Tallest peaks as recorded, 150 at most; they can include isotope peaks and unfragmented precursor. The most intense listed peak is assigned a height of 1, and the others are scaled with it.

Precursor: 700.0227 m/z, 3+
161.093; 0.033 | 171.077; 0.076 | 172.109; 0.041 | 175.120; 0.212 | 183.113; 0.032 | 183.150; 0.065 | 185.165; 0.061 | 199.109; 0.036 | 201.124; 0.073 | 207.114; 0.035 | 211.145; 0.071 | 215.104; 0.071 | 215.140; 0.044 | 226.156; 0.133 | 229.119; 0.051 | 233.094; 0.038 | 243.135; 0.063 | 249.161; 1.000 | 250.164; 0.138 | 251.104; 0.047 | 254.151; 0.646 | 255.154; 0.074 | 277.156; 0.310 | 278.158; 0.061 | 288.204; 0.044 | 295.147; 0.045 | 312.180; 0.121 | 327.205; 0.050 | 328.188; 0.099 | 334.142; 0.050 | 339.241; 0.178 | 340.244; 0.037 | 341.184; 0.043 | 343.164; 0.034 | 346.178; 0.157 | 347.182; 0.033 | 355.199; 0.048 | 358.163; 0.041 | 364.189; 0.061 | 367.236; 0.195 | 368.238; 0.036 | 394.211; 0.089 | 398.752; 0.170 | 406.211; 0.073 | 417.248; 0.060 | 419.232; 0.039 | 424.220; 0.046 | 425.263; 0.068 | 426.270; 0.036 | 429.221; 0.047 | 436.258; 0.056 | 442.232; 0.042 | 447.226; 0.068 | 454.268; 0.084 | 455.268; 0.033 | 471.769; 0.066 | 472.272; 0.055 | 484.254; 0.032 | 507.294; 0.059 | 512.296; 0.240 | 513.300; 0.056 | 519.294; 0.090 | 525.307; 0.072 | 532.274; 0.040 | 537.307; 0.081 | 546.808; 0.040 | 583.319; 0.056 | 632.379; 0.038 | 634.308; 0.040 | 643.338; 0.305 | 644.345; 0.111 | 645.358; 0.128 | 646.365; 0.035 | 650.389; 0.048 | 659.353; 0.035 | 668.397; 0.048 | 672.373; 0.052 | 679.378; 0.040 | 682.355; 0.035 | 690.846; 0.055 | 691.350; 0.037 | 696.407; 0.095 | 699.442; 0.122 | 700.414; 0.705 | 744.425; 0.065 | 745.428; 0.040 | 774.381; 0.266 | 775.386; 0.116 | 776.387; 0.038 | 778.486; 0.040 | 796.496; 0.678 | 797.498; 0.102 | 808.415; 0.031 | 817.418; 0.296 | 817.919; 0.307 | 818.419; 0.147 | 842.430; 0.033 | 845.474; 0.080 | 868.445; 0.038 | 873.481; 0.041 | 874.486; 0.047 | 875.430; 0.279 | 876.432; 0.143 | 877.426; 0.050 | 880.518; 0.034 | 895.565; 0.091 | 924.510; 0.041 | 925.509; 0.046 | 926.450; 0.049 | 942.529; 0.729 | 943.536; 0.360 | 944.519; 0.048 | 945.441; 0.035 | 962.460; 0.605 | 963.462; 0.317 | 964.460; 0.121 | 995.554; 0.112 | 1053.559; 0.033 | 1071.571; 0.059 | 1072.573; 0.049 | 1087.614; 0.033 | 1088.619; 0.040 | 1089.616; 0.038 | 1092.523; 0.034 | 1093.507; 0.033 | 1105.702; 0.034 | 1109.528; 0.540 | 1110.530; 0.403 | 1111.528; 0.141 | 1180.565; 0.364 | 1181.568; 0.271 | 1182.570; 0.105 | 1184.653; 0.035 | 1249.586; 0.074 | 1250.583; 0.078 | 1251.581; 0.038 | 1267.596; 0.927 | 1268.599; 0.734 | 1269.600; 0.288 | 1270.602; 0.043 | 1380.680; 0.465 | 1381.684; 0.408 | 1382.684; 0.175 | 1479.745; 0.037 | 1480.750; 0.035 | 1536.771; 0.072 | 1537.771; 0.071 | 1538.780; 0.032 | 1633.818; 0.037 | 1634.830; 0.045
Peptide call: LYSTPGVISAFSTMMSIHR
Confidence: very strong, 99%
Close rivals: none close
Chemical formula: C93H148N24O27S2 | Monoisotopic mass: 2097.0387 Da | Mass error: +3.6 ppm | Explained intensity: 65% | Bond coverage: 17 of 18 | Protein: ATP synthase peripheral stalk subunit OSCP, mitochondrial (ATP5PO, A0A6J2CHL4)
Ion assignments: y1+ 175.120; int. IS-H2O 183.113; int. TP 199.109; int. IS 201.124; int. YS-H2O 233.094; a2+ 249.161; a2+ 13C 250.164; int. YS 251.104; int. PGV 254.151; int. PGV 13C 255.154; b2+ 277.156; b2+ 13C 278.158; y2+ 312.180; int. STPG 343.164; b3-H2O+ 346.178; b3-H2O+ 13C 347.182; int. TPGV 355.199; b3+ 364.189; int. PGVI 367.236; int. PGVI 13C 368.238; int. ISAF 419.232; y3+ 425.263; y3+ 13C 426.270; b4-H2O+ 447.226; int. PGVIS 454.268; int. PGVIS 13C 455.268; y4+ 512.296; y4+ 13C 513.300; int. PGVISA 525.307; y11++ 634.308; y5+ 643.338; y5+ 13C 644.345; y12++ 690.846; y12++ 13C 691.350; y6+ 774.381; y6+ 13C 775.386; y6+ 13C2 776.387; y15-H2O++ 808.415; y15++ 817.418; y15++ 13C 817.919; y15++ 13C2 818.419; y7+ 875.430; y7+ 13C 876.432; y8-NH3+ 945.441; y8+ 962.460; y8+ 13C 963.462; y8+ 13C2 964.460; y9+ 1109.528; y9+ 13C 1110.530; y9+ 13C2 1111.528; y10+ 1180.565; y10+ 13C 1181.568; y10+ 13C2 1182.570; y11-H2O+ 1249.586; y11-NH3+ 1250.583; y11-NH3+ 13C 1251.581; y11+ 1267.596; y11+ 13C 1268.599; y11+ 13C2 1269.600; y11+ 13C3 1270.602; y12+ 1380.680; y12+ 13C 1381.684; y12+ 13C2 1382.684; y13+ 1479.745; y13+ 13C 1480.750; y14+ 1536.771; y14+ 13C 1537.771; y14+ 13C2 1538.780; y15+ 1633.818; y15+ 13C 1634.830
Probable second peptide in the scan: LVNQQLLADPLVPPQLTIK [z=3] - b3+ 327.205; b5+ 583.319; b6+ 696.407; y6+ 699.442; y7+ 796.496; y8+ 895.565; b9+ 995.554; y10+ 1105.702

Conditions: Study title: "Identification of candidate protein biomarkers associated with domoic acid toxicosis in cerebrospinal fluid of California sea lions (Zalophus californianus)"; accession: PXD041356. Taxon: Zalophus californianus. Conditions of this sample: material: cerebrospinal fluid; setting: stranded animals in rehabilitation, collected post-mortem. Cleavage enzyme: trypsin. Instrument | Orbitrap Fusion Lumos.